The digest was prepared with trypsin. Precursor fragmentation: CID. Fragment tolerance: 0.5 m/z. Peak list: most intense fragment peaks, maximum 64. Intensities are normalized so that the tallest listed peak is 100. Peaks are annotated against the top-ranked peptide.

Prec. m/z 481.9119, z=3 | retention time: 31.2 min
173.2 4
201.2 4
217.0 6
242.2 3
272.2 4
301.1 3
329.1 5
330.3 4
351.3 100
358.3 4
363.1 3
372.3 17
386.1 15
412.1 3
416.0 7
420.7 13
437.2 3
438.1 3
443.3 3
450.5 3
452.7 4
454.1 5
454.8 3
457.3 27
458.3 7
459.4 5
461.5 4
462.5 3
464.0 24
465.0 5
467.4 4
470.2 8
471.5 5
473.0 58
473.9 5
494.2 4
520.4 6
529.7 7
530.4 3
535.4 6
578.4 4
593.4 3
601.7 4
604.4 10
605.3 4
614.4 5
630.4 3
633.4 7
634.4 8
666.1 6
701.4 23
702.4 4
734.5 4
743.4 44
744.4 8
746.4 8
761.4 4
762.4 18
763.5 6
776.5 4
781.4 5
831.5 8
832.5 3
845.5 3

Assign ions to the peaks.
| m/z | ion |
|---|---|
| 272.2 | y2 |
| 386.1 | y3 |
| 457.3 | y4 |
| 604.4 | y5 |
| 701.4 | y6 |
| 351.3 | y6^2 |
| 242.2 | b2 |
| 614.4 | b5 |
| 743.4 | b6 |
| 372.3 | b6^2 |
| 420.7 | b7^2 |
| 494.2 | b8^2 |
| 458.3 | y4 iso1 |
| 605.3 | y5 iso1 |
| 702.4 | y6 iso1 |
| 744.4 | b6 iso1 |

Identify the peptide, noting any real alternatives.
IKNEEEPFANPR [99%]

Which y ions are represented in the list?
y2, y3, y4, y5 and y6.

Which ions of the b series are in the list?
b2, b5, b6, b7 and b8.

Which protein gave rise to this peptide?
DNA ligase (ligA, O31498), residues 186 to 197.

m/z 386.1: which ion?
The peak at m/z 386.1 belongs to y3, i.e. the last 3 residues (NPR), charge 1+.